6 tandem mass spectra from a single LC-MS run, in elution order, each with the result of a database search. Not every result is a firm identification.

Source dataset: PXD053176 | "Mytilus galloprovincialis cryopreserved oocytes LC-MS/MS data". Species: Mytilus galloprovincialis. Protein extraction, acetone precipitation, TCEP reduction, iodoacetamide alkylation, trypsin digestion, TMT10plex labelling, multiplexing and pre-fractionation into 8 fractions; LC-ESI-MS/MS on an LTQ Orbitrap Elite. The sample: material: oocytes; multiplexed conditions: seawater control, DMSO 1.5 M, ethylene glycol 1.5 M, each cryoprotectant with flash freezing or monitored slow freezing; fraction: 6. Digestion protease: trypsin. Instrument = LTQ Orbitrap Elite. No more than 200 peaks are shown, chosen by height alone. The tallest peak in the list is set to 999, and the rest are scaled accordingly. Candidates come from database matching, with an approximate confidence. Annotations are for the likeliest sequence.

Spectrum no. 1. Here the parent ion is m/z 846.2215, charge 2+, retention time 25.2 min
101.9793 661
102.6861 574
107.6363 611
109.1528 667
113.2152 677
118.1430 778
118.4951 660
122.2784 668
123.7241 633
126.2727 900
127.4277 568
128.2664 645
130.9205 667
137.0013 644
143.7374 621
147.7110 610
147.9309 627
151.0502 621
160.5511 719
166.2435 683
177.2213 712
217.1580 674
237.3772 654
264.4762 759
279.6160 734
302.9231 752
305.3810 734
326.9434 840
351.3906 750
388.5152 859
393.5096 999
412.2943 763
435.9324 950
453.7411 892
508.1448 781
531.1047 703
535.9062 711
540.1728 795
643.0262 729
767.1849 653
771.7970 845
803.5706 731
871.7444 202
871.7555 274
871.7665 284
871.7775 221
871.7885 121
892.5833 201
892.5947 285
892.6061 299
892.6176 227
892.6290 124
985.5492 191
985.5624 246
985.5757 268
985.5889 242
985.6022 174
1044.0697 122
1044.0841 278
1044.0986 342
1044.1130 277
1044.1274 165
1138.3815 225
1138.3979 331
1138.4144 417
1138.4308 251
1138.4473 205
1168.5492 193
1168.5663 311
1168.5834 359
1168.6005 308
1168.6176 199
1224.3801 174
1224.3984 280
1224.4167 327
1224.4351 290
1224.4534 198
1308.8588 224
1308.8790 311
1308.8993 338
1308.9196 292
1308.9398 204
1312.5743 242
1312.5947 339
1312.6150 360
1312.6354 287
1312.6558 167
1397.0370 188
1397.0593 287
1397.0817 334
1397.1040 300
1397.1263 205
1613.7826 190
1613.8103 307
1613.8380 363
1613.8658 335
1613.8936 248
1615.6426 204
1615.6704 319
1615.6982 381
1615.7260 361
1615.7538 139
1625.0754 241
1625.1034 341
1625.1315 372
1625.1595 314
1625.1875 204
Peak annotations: no assignments
Peptide call: unassigned

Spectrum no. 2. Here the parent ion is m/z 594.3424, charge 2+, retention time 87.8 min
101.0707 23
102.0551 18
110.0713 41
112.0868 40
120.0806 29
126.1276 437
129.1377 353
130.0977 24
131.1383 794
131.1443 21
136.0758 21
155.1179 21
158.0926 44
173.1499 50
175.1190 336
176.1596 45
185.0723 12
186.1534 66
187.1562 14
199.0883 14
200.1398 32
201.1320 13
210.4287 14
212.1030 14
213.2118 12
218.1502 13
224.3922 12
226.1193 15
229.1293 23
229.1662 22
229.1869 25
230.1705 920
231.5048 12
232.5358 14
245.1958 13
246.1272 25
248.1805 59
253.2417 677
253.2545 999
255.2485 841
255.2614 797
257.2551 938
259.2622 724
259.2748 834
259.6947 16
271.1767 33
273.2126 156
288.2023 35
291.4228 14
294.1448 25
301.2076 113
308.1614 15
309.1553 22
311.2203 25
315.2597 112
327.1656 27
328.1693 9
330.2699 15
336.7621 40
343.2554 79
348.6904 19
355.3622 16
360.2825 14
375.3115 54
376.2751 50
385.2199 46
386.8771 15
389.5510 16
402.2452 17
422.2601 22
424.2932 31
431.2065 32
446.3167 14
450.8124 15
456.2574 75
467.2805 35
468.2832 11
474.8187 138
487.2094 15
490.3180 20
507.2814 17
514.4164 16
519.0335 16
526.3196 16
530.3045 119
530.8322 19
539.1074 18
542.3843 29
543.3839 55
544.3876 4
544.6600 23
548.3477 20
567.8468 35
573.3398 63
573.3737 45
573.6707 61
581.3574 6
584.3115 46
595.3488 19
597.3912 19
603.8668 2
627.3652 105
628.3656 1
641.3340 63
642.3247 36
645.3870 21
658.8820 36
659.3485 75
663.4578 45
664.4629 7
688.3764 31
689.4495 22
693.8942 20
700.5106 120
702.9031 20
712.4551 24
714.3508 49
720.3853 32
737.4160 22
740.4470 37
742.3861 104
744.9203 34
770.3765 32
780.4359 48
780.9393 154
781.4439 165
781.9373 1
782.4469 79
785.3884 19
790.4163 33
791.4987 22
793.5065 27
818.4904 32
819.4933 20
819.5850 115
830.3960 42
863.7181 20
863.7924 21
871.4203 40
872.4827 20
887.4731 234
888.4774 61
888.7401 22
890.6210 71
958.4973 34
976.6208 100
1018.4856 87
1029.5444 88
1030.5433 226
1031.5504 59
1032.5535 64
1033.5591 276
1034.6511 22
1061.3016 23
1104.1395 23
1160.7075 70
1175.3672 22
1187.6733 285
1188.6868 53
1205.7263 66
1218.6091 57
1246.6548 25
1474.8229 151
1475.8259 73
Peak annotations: 175.1190 = y_1, 288.2023 = y_2, 790.4163 = y_7, 887.4731 = y_8, 301.2076 = b_1, 526.3196 = b_4, 627.3652 = b_5, 740.4470 = b_6, 158.0926 = y_1-NH3, 271.1767 = y_2-NH3, 431.2065 = y_3-NH3, 273.2126 = a_1, 712.4551 = a_6, 1187.6733 = precursor, 112.0868 = immonium R-NH3, 230.1705 = tag ion, 126.1276 = tag reporter, 129.1377 = tag reporter, 131.1383 = tag reporter, 131.1443 = tag reporter, 628.3656 = b_5 M+1, 888.4774 = y_8 M+1, 1188.6868 = precursor M+1
Peptide call: [+229.1629]-APAGTLC[+57.0215]LR [likely, 75%]

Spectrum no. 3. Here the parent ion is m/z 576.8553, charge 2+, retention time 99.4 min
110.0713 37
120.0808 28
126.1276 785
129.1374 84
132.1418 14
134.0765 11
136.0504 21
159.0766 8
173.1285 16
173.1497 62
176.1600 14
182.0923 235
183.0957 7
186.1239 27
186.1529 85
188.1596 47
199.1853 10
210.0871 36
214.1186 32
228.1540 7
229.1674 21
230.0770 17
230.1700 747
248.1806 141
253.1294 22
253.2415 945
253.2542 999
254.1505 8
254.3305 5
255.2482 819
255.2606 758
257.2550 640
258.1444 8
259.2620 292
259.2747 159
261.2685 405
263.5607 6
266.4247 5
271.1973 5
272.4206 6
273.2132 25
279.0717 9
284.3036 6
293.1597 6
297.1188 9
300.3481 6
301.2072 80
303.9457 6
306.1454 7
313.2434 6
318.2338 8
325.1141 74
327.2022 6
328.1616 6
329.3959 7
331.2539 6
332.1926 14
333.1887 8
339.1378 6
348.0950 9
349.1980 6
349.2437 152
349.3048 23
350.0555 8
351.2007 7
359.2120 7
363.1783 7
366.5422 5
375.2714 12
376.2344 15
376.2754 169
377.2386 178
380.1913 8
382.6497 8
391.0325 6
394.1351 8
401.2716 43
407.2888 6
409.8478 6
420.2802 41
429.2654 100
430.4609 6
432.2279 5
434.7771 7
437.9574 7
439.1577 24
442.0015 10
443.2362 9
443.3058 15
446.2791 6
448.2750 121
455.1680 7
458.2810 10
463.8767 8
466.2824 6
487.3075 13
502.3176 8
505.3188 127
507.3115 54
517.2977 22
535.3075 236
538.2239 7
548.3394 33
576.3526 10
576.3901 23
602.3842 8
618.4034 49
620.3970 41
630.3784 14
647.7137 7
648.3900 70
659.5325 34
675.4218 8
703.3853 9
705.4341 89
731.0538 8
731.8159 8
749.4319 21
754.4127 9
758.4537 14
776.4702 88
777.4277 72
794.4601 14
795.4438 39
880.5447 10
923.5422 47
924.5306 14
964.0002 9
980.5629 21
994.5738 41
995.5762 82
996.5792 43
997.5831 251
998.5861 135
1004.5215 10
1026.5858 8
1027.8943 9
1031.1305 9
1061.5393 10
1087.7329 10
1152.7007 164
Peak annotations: no assignments
Peptide call: none found

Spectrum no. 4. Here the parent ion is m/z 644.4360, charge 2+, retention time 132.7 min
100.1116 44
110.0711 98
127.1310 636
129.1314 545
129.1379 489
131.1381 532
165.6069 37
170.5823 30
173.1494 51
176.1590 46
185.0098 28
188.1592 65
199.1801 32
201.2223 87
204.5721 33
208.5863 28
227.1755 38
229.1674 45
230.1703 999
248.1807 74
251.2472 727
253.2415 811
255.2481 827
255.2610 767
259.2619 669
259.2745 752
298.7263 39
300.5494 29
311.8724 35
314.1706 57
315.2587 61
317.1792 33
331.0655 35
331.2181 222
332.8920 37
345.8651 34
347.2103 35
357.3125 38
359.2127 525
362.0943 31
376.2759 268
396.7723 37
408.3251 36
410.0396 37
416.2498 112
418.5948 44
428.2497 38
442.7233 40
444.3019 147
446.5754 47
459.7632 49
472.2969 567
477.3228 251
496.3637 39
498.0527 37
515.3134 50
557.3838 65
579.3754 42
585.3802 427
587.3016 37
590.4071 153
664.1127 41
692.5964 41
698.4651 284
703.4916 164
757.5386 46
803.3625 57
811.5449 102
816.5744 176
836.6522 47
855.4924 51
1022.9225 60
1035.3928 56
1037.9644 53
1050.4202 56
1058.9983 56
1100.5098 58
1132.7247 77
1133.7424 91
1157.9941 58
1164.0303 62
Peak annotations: 376.2759 = y_1, 477.3228 = y_2, 590.4071 = y_3, 703.4916 = y_4, 816.5744 = y_5, 359.2127 = b_1, 472.2969 = b_2, 585.3802 = b_3, 698.4651 = b_4, 811.5449 = b_5, 331.2181 = a_1, 444.3019 = a_2, 557.3838 = a_3, 230.1703 = tag ion, 127.1310 = tag reporter, 129.1314 = tag reporter, 129.1379 = tag reporter, 131.1381 = tag reporter
Peptide call: [+229.1629]-EIILLTK[+229.1629] [probable, 85%]
Theoretical neutral mass: 1286.8579 Da | Explained intensity: 47%

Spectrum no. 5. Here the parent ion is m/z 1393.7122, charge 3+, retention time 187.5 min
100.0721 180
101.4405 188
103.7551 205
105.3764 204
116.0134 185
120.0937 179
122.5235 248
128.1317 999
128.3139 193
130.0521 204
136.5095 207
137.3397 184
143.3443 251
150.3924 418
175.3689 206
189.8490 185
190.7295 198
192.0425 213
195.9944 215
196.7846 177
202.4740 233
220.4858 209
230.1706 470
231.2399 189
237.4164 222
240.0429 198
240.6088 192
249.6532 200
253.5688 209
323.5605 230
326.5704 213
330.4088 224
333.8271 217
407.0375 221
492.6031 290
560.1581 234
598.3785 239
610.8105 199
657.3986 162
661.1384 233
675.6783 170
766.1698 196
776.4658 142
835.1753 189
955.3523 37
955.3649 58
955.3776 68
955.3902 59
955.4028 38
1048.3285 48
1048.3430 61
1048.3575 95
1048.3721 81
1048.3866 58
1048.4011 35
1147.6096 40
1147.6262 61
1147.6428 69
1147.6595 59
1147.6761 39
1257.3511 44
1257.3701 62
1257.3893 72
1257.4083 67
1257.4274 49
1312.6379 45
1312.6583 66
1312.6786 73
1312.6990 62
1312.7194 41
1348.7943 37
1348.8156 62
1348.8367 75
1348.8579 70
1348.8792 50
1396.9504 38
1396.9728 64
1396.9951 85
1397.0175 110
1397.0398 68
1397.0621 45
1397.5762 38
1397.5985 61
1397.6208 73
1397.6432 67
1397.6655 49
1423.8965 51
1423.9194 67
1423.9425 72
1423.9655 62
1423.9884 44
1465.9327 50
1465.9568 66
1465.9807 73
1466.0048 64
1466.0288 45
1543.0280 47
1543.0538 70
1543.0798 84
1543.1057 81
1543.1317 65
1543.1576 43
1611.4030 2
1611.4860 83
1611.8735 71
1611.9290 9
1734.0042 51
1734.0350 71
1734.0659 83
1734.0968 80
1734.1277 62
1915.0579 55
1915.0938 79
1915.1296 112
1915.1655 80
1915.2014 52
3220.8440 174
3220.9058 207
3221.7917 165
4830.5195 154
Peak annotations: no assignments
Peptide call: unidentified

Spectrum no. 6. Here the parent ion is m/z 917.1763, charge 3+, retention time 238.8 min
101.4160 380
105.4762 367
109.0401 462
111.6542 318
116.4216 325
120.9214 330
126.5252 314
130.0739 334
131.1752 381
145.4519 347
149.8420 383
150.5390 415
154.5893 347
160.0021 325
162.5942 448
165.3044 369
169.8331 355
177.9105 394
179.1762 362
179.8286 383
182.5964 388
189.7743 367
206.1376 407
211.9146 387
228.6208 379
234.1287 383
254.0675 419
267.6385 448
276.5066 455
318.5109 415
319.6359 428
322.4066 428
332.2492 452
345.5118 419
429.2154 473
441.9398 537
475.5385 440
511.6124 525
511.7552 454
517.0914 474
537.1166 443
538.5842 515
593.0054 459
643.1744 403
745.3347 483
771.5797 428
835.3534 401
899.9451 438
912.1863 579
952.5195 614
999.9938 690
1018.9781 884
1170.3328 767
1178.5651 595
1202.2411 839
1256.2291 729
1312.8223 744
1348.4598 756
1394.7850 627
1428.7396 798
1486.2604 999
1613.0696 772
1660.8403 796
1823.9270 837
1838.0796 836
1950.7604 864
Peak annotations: no assignments
Peptide call: no confident match